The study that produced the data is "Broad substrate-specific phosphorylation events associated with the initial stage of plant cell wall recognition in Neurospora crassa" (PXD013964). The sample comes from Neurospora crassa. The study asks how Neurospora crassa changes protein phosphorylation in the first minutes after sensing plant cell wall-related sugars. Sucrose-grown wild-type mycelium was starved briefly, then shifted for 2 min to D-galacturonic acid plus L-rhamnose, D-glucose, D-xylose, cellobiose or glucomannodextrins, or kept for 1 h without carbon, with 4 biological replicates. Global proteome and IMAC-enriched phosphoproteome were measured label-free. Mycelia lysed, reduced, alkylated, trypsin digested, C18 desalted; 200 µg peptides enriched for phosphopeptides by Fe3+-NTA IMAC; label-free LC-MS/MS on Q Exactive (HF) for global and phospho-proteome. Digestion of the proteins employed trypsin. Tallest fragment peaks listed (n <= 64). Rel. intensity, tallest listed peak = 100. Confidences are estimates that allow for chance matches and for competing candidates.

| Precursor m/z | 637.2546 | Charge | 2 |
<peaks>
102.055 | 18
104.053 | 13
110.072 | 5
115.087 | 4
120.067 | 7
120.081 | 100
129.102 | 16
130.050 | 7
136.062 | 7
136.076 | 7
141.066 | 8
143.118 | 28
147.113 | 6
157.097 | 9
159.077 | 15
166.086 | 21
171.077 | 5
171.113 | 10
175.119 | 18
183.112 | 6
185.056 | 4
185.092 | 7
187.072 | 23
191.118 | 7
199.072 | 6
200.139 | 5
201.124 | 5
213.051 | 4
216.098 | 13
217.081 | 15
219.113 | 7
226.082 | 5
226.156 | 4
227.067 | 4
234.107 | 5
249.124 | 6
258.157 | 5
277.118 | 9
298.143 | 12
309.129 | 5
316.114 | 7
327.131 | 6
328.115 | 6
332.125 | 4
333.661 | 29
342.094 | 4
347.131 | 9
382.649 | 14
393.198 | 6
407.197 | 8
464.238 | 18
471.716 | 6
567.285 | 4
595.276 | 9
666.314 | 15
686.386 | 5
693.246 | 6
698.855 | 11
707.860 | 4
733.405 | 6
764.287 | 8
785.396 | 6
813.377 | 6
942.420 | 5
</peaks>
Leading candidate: TRS[Phospho]HMAFENT
Assignment confidence: medium
Next best: T[Phospho]RSHMAFENT (very low)
These differ only in where the modification sits.
Source protein: UTP--glucose-1-phosphate uridylyltransferase (NCU02797, Q7SEL5)
Residues: 30-39
Peaks accounted for, taking the likeliest candidate: 120.067 [y1] | 234.107 [y2] | 258.157 [b2] | 693.246 [b5] | 347.131 [b5++] | 764.287 [b6] | 382.649 [b6++] | 102.055 [y1-H2O] | 216.098 [y2-H2O] | 217.081 [y2-NH3] | 464.238 [b4-H3PO4] | 595.276 [b5-H3PO4] | 298.143 [b5-H3PO4++] | 666.314 [b6-H3PO4] | 333.661 [b6-H3PO4++] | 813.377 [b7-H3PO4] | 407.197 [b7-H3PO4++] | 942.420 [b8-H3PO4] | 471.716 [b8-H3PO4++] | 191.118 [internal AF-CO] | 219.113 [internal AF] | 249.124 [internal FE-CO] | 277.118 [internal FE] | 104.053 [imm. M] | 110.072 [imm. H] | 120.081 [imm. F]